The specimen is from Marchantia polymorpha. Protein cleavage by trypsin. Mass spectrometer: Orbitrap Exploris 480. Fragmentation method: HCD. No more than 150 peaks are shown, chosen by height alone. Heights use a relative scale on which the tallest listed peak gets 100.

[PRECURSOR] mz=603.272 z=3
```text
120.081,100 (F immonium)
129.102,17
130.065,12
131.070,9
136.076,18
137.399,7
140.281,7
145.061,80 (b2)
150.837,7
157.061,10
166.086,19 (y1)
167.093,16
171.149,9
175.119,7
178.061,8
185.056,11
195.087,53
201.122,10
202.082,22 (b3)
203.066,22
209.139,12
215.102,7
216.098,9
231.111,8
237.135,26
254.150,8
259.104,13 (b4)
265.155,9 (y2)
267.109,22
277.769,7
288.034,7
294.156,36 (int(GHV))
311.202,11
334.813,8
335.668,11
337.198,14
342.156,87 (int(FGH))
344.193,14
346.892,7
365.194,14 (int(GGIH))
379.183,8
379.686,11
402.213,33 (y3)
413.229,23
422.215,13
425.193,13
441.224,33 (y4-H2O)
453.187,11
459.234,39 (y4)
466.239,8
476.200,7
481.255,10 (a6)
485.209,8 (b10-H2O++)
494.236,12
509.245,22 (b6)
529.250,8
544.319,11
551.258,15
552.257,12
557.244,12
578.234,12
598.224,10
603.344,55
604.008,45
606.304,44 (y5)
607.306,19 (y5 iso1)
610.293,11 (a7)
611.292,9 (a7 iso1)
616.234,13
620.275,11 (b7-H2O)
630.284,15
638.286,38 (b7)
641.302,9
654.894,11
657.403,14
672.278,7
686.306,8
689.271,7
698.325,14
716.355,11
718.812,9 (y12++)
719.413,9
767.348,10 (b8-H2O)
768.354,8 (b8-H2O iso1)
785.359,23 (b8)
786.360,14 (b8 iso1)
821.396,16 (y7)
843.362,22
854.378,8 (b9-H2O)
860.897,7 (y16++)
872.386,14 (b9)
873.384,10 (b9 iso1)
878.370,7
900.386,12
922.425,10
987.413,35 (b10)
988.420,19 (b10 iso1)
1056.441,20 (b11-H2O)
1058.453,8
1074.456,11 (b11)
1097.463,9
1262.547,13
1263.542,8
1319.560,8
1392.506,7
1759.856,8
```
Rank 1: SGGGIHEFSDSQFGHVF
Estimated probability: 99%
Also possible: none close
PTMs: none
Formula: C81H110N22O26
Theoretical neutral mass: 1806.7962 Da
Intensity explained: 49%
Bonds covered: 16 of 16
Peptide ends: one end was not made by the enzyme
Order not fixed by the main ion series: none